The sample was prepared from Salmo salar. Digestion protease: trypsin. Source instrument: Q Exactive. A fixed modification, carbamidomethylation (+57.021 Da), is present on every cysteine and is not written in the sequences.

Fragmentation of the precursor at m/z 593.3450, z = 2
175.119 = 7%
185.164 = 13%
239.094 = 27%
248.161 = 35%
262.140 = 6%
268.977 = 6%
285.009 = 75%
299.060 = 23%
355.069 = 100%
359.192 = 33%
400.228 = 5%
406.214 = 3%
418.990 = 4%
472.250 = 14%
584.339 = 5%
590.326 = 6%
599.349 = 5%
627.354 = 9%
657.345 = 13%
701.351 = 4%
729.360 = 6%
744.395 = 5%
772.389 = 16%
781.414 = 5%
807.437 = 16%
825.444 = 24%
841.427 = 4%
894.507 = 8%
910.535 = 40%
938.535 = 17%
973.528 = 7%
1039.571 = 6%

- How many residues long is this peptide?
  10 amino acid residues.

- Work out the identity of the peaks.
  248.161  y2 +TK
973.528  y8
627.354  b5
825.444  b7 +PT
938.535  b8 +I
1039.571  b9 +T
807.437  b7-H2O
185.164  a2
599.349  a5
910.535  a8
584.339  precursor-H2O^2

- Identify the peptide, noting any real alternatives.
  1) VIEREPTITK [99%]

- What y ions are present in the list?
  y2 and y8.